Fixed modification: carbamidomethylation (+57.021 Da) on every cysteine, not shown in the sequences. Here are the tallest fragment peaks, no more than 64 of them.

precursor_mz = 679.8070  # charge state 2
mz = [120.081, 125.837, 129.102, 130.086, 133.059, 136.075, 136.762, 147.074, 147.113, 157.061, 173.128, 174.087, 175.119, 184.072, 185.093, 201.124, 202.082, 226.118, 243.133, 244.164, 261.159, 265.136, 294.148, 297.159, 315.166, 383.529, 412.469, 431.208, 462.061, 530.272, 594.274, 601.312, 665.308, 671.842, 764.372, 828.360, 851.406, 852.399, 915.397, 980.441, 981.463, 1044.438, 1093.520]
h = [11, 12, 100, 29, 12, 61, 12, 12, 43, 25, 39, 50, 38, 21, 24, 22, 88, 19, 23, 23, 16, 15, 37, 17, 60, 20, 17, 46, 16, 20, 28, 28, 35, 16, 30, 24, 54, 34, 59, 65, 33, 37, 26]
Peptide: NSLESYAYHM[Oxidation]K (99%)
Modified residues: oxidation on M10
Calculated monoisotopic mass: 1357.5973 Da
Bond coverage: 9 of 10
Annotation:
y1-H2O	129.102
y1-NH3	130.086
immonium Y	136.075
y1	147.113
internal-SL-CO	173.128
a2	174.087
b2-H2O	184.072
internal-SL	201.124
b2	202.082
internal-LE	243.133
y2	294.148
b3-H2O	297.159
b3	315.166
y3	431.208
y4-CH4SO	530.272
y4	594.274
y5-CH4SO	601.312
y5	665.308
y6-CH4SO	764.372
y6	828.360
y7-CH4SO	851.406
y7	915.397
y8-CH4SO	980.441
y8	1044.438

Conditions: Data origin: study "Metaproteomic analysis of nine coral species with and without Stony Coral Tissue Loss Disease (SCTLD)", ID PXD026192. Peptides were produced with trypsin as the protease. Analysis was carried out on Orbitrap Fusion Lumos.